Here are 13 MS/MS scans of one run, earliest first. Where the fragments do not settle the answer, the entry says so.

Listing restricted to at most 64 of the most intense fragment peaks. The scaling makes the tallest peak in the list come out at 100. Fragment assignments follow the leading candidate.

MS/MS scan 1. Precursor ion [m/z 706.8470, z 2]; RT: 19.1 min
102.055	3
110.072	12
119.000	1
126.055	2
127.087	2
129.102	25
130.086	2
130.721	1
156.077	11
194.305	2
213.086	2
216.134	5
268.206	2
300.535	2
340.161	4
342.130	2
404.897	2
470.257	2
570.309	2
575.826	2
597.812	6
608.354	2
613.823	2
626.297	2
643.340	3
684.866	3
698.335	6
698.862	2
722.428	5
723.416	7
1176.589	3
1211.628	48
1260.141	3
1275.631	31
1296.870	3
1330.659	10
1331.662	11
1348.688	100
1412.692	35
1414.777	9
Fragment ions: -
Suggested sequence: no reliable match

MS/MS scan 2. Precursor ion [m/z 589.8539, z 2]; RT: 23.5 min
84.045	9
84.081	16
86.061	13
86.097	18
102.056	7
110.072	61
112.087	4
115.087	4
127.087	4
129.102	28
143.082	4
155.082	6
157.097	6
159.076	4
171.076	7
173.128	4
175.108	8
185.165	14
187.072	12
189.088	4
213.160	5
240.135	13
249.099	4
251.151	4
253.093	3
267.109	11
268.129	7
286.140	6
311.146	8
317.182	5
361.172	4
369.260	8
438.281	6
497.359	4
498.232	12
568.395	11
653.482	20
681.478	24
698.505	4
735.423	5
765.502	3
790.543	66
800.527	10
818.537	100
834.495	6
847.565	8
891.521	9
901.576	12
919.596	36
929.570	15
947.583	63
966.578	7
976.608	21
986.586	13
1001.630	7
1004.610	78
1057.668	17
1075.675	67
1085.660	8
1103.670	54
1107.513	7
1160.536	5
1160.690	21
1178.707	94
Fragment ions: [(175.11, "y2"), (361.17, "y4"), (498.23, "y5"), (213.16, "b2"), (369.26, "b3"), (497.36, "b4"), (568.40, "b5"), (681.48, "b6"), (818.54, "b7"), (947.58, "b8"), (1004.61, "b9"), (1103.67, "b10"), (157.10, "y2-H2O"), (800.53, "b7-H2O"), (929.57, "b8-H2O"), (986.59, "b9-H2O"), (1085.66, "b10-H2O"), (185.17, "a2"), (653.48, "a6"), (790.54, "a7"), (976.61, "a9"), (1075.68, "a10"), (1178.71, "prec"), (159.08, "int. EG-CO"), (187.07, "int. EG"), (249.10, "int. HE-H2O"), (251.15, "int. LH"), (267.11, "int. HE"), (268.13, "int. EGV-H2O"), (286.14, "int. EGV"), (84.05, "imm E-H2O"), (84.08, "imm K-NH3"), (86.10, "imm L/I"), (102.06, "imm E"), (110.07, "imm H"), (112.09, "imm R-NH3")]
Suggested sequence: LVRKALHEGVG (99%)

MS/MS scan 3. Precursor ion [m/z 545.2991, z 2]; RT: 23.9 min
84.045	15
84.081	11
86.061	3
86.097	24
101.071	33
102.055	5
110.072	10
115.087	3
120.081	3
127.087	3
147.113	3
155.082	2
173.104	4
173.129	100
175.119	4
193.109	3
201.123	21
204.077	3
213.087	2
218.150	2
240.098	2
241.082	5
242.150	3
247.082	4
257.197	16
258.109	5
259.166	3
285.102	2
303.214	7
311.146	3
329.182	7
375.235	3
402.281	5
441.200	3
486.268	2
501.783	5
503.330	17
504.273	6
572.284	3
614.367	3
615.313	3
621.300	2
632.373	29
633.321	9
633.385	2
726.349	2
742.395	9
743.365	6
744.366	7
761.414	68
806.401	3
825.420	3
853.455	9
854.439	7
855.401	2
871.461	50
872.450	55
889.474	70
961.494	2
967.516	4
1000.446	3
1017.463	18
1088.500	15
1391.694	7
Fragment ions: [(147.11, "y1"), (303.21, "y2"), (402.28, "y3"), (503.33, "y4"), (632.37, "y5"), (761.41, "y6"), (889.47, "y7"), (501.78, "y8²⁺"), (201.12, "b2"), (329.18, "b3"), (614.37, "y5-H2O"), (871.46, "y7-H2O"), (872.45, "y7-NH3"), (441.20, "b4-NH3"), (173.13, "a2"), (240.10, "int. QE-H2O"), (242.15, "int. LQ"), (258.11, "int. QE"), (486.27, "int. ETVR"), (84.05, "imm E-H2O"), (84.08, "imm K-NH3"), (86.10, "imm L/I"), (101.07, "imm Q"), (102.06, "imm E")]
Suggested sequence: SLQEETVRK (99%)

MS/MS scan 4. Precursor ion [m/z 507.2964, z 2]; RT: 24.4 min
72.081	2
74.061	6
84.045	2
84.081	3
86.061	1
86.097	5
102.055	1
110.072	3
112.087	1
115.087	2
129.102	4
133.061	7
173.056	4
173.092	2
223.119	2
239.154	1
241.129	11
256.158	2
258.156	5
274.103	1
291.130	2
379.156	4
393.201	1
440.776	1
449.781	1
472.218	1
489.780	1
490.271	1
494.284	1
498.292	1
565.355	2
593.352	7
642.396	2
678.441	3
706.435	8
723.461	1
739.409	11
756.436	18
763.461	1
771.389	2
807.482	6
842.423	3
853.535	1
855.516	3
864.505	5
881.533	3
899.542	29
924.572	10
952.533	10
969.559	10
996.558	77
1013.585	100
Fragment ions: [(133.06, "y1"), (291.13, "y3"), (756.44, "y7"), (258.16, "b2"), (256.16, "b4²⁺"), (723.46, "b6"), (881.53, "b8"), (173.06, "y2-NH3"), (274.10, "y3-NH3"), (739.41, "y7-NH3"), (241.13, "b2-NH3"), (494.28, "b4-NH3"), (593.35, "b5-NH3"), (706.44, "b6-NH3"), (807.48, "b7-NH3"), (864.51, "b8-NH3"), (74.06, "a1"), (853.54, "a8"), (498.29, "prec-H2O²⁺"), (1013.59, "prec"), (72.08, "imm V"), (86.10, "imm L/I"), (112.09, "imm R-NH3")]
Suggested sequence: TRPRVLTGN (80%) or anything else (20%)

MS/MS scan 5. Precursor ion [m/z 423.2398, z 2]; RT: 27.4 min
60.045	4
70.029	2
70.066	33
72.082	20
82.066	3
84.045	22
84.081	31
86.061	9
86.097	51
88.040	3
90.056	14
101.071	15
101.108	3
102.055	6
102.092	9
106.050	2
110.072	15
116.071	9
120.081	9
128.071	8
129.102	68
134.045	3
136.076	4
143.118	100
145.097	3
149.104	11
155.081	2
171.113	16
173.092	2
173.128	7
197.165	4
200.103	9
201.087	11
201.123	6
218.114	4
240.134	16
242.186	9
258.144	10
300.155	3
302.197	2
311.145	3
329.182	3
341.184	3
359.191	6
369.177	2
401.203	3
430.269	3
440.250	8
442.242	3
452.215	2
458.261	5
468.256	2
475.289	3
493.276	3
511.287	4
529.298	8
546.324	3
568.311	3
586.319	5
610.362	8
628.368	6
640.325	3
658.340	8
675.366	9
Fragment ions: -
Suggested sequence: no peptide assigned

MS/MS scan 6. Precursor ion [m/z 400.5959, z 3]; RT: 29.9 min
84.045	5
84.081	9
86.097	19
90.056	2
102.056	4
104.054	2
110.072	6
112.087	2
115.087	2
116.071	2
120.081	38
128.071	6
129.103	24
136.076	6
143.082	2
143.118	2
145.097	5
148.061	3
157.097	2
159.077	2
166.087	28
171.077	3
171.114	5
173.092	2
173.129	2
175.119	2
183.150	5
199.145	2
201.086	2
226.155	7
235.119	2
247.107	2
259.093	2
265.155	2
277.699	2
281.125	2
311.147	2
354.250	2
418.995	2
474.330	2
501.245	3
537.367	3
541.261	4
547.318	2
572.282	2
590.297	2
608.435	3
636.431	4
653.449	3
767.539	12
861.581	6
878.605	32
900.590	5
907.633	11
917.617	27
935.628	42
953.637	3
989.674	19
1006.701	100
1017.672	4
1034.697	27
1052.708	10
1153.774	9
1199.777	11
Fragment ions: [(166.09, "y1"), (265.16, "y2"), (277.70, "b4²⁺"), (878.61, "b7"), (935.63, "b8"), (1034.70, "b9"), (537.37, "b4-NH3"), (636.43, "b5-NH3"), (861.58, "b7-NH3"), (917.62, "b8-H2O"), (1017.67, "b9-NH3"), (907.63, "a8"), (1006.70, "a9"), (1199.78, "prec"), (129.10, "int. GV-CO"), (157.10, "int. GV"), (226.16, "int. PK"), (84.08, "imm K-NH3"), (86.10, "imm L/I"), (112.09, "imm R-NH3"), (120.08, "imm F")]
Suggested sequence: RIRKVPKGVF (95%)

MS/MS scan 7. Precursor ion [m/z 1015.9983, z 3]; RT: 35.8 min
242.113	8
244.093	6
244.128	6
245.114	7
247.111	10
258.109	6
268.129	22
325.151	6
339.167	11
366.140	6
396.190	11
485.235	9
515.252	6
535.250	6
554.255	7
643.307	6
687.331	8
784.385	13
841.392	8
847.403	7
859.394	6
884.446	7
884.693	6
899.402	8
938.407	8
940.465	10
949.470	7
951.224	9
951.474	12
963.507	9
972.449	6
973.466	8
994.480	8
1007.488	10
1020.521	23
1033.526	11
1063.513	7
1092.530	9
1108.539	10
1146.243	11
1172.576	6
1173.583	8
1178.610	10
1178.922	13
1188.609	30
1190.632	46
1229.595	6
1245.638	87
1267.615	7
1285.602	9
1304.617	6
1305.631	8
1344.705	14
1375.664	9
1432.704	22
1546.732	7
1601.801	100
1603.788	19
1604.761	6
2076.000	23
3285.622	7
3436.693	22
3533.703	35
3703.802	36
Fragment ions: -
Suggested sequence: no confident match

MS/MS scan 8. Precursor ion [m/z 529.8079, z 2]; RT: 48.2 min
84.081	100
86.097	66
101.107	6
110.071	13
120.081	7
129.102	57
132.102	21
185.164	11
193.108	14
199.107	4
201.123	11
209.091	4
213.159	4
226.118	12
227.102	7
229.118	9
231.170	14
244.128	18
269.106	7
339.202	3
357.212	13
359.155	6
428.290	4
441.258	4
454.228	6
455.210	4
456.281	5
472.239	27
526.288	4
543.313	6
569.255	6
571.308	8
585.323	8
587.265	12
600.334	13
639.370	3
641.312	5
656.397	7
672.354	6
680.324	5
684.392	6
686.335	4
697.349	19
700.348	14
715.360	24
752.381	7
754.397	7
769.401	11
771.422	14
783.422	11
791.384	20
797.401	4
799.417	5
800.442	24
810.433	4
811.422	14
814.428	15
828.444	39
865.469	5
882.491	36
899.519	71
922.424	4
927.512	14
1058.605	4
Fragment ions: [(132.10, "y1"), (231.17, "y2"), (244.13, "b2"), (357.21, "b3"), (472.24, "b4"), (600.33, "b5"), (715.36, "b6"), (828.44, "b7"), (927.51, "b8"), (213.16, "y2-H2O"), (684.39, "y6-H2O"), (226.12, "b2-H2O"), (227.10, "b2-NH3"), (339.20, "b3-H2O"), (454.23, "b4-H2O"), (455.21, "b4-NH3"), (697.35, "b6-H2O"), (810.43, "b7-H2O"), (811.42, "b7-NH3"), (101.11, "a1"), (899.52, "a8"), (1058.61, "prec"), (359.16, "int. DKD"), (456.28, "int. KDLV"), (84.08, "imm K-NH3"), (86.10, "imm L/I")]
Suggested sequence: KDIDKDLVI (99%)

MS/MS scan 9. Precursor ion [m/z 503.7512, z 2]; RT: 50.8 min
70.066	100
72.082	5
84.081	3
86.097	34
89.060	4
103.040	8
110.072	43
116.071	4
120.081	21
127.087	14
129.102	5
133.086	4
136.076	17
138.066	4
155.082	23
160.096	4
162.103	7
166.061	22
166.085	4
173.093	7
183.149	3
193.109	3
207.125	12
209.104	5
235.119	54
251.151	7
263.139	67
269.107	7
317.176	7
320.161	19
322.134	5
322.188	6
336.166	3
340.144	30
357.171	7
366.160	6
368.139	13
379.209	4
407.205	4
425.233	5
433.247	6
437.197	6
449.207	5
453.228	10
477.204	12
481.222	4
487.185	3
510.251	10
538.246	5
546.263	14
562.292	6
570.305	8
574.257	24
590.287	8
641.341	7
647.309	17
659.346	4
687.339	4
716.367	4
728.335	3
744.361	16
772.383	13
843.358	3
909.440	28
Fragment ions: [(166.09, "y1"), (263.14, "y2"), (320.16, "y3"), (433.25, "y4"), (570.31, "y5"), (641.34, "y6"), (772.38, "y7"), (909.44, "y8"), (235.12, "b2"), (366.16, "b3"), (437.20, "b4"), (574.26, "b5"), (687.34, "b6"), (744.36, "b7"), (207.13, "a2"), (546.26, "a5"), (659.35, "a6"), (716.37, "a7"), (127.09, "int. GP-CO"), (155.08, "int. GP"), (209.10, "int. AH"), (251.15, "int. HL"), (269.11, "int. HM"), (322.19, "int. AHL"), (340.14, "int. HMA"), (379.21, "int. AHLG"), (453.23, "int. MAHL"), (477.20, "int. HMAH"), (70.07, "imm P"), (86.10, "imm L/I"), (110.07, "imm H"), (120.08, "imm F")]
Suggested sequence: PHMAHLGPF (99%)

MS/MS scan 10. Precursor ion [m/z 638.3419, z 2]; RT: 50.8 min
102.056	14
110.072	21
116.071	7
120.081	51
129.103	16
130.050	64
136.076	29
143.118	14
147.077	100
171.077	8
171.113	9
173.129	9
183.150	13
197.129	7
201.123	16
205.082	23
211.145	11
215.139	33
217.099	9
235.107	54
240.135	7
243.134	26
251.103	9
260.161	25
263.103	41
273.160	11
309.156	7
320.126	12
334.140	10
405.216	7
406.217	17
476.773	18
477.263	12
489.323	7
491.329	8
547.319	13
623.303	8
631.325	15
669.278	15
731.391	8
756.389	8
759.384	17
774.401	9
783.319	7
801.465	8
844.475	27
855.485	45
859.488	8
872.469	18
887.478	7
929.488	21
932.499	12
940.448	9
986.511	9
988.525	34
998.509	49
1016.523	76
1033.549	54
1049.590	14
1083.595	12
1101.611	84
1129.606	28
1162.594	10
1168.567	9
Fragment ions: [(147.08, "y1"), (260.16, "y2"), (801.47, "y7"), (932.50, "y8"), (1033.55, "y9"), (1162.59, "y10"), (243.13, "b2"), (631.33, "b5"), (759.38, "b6"), (872.47, "b7"), (929.49, "b8"), (1016.52, "b9"), (1129.61, "b10"), (130.05, "y1-NH3"), (998.51, "b9-H2O"), (215.14, "a2"), (731.39, "a6"), (844.48, "a7"), (988.53, "a9"), (1101.61, "a10"), (143.12, "int. LG-CO"), (171.11, "int. LG"), (173.13, "int. SL-CO"), (201.12, "int. SL"), (102.06, "imm E")]
Suggested sequence: LETMRQLGSLQ (99%)

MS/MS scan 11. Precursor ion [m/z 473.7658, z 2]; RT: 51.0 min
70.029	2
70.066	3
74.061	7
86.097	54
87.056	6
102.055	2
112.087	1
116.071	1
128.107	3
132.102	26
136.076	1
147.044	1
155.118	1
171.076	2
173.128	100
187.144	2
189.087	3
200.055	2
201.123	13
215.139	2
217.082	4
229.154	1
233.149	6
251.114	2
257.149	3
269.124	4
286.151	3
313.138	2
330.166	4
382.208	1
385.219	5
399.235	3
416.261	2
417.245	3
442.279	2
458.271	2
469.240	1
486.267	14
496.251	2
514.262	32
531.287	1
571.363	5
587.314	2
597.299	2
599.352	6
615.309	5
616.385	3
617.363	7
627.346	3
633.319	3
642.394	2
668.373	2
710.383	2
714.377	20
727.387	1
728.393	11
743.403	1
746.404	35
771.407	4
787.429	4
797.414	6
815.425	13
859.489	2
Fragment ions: -
Suggested sequence: unassigned

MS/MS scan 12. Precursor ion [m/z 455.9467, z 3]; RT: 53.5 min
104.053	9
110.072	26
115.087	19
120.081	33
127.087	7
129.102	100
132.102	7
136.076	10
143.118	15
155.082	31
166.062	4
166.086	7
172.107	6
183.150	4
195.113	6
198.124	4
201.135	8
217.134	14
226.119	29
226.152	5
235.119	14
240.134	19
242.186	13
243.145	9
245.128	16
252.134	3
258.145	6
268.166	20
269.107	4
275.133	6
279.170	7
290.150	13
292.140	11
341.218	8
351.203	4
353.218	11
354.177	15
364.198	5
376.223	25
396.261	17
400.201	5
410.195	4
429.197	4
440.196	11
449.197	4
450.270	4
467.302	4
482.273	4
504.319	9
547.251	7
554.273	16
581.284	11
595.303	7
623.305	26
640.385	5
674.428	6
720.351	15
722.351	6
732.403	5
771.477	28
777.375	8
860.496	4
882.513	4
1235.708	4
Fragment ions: [(132.10, "y1"), (279.17, "y2"), (376.22, "y3"), (504.32, "y4"), (674.43, "y6"), (771.48, "y7"), (450.27, "y8²⁺"), (242.19, "b2"), (467.30, "b4"), (882.51, "y8-NH3"), (1235.71, "y11-NH3"), (732.40, "b7-NH3"), (120.08, "imm F")]
Suggested sequence: LKPQQPGLKPFL (99%)

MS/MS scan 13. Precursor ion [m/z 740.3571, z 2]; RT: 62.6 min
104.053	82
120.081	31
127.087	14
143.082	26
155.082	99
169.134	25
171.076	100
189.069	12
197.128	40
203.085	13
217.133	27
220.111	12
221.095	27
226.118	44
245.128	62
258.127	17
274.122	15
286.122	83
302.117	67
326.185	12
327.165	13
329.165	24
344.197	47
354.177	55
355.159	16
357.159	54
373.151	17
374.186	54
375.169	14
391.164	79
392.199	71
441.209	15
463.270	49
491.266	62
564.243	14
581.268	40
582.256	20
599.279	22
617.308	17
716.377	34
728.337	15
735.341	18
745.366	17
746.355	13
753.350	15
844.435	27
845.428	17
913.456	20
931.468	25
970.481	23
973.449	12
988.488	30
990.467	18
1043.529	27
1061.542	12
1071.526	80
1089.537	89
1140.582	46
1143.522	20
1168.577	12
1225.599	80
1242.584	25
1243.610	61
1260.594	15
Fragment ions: [(391.16, "y4"), (197.13, "b2"), (344.20, "b3"), (491.27, "b4"), (716.38, "b6"), (844.44, "b7"), (931.47, "b8"), (988.49, "b9"), (1089.54, "b10"), (1243.61, "b12"), (327.17, "y4-CH4SO"), (373.15, "y4-H2O"), (326.19, "b3-H2O"), (913.46, "b8-H2O"), (970.48, "b9-H2O"), (1071.53, "b10-H2O"), (1168.58, "b11-H2O"), (1225.60, "b12-H2O"), (169.13, "a2"), (463.27, "a4"), (1061.54, "a10"), (302.12, "int. PGM[+15.9949]"), (354.18, "int. PQQ"), (392.20, "int. PFF"), (441.21, "int. PQQS"), (599.28, "int. PQQSGT"), (617.31, "int. PFFPQ"), (745.37, "int. PFFPQQ"), (104.05, "imm M"), (120.08, "imm F")]
Suggested sequence: VPFFPQQSGTPGM[+15.9949]A (80%) or VPFFPQQSGTP[+15.9949]GMA (5%)

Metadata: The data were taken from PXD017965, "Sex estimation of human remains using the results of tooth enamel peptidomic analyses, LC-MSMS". The sample is from Homo sapiens. Experimental condition: material: tooth enamel (archaeological remains). Protease treatment was omitted before the peptides were measured. Recorded on Q Exactive.